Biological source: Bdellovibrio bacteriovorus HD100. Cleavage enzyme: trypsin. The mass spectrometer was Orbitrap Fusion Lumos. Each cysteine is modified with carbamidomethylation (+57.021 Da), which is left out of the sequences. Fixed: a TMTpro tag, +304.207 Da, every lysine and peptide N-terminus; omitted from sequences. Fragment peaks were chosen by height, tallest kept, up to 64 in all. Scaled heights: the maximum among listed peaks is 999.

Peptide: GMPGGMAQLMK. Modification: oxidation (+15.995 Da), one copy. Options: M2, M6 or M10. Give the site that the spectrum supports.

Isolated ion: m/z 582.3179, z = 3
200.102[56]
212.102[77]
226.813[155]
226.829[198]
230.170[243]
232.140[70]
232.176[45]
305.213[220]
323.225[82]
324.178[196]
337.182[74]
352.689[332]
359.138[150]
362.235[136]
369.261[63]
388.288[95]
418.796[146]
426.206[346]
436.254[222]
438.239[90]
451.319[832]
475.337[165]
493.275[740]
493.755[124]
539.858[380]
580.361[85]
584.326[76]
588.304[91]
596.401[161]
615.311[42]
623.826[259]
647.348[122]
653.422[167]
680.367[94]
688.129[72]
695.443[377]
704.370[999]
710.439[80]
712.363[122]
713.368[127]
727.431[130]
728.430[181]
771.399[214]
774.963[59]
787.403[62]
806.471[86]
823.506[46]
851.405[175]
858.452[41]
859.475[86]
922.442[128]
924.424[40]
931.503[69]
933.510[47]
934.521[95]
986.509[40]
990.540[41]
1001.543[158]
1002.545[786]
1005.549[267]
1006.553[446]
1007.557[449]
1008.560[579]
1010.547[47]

ion(s): b2 at 493.275, b4 at 647.348 and b5 at 704.370 | fits: M6 | does not fit: M2. On the basis of y3 at 695.443, b6 at 851.405 and b7 at 922.442, the site that fits is M6, not M10. M6 bears the modification, and the peptide is GMPGGM[Oxidation]AQLMK.

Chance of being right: 99%
Ions assigned: b5 at 704.370, y1 at 451.319, b2 at 493.275, y3 at 695.443, cleaved tag at 305.213, b6 at 851.405, internal-PGGM[Oxidation] at 359.138, b1 at 362.235, b7 at 922.442, b4 at 647.348, y4-NH3 at 806.471, internal-PGG at 212.102, b6-CH4SO at 787.403, y4 at 823.506, b8-CH4SO at 986.509